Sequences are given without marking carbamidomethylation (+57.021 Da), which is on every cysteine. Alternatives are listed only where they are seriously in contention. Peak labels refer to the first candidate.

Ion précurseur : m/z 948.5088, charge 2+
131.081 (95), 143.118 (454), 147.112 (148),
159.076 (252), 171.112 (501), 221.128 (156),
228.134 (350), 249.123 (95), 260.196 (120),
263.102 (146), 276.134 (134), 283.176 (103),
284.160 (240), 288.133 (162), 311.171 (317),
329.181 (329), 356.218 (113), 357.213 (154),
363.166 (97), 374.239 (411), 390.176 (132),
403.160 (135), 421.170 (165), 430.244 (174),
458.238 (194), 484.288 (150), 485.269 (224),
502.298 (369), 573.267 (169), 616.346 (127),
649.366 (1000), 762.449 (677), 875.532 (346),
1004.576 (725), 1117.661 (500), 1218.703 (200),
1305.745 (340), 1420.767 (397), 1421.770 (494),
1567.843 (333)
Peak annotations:
m/z 131.081: int. GT-CO
m/z 143.118: a2
m/z 147.112: y1
m/z 159.076: int. GT
m/z 171.112: b2
m/z 221.128: int. TF-CO
m/z 228.134: b3
m/z 249.123: int. TF
m/z 260.196: y2
m/z 263.102: int. FD
m/z 276.134: int. FQ
m/z 311.171: b4-H2O
m/z 329.181: b4
m/z 356.218: int. IEI
m/z 357.213: y3-NH3
m/z 374.239: y3
m/z 390.176: int. FQN
m/z 421.170: int. GTFD
m/z 458.238: b5-H2O
m/z 484.288: y4-H2O
m/z 485.269: y4-NH3
m/z 502.298: y4
m/z 573.267: b6-H2O
m/z 649.366: y5
m/z 762.449: y6
m/z 875.532: y7
m/z 1004.576: y8
m/z 1117.661: y9
m/z 1218.703: y10
m/z 1305.745: y11
m/z 1420.767: y12
m/z 1421.770: y12 isotope
m/z 1567.843: y13
Candidate: GLGTFDSTIEIIFQNLK (prob. 99%)
Modified residues: none
Chemical formula: C87H138N20O27
Precursor error: -0.5 ppm
Bond coverage: 15 of 16
Order taken from the database: G1-L2

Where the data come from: The sample was prepared from Bos taurus. Sample conditions: material: rumen fluid; extract: SDS lysate, in-gel tryptic digest. Digestion enzyme: trypsin. The measurements were made on Q Exactive HF.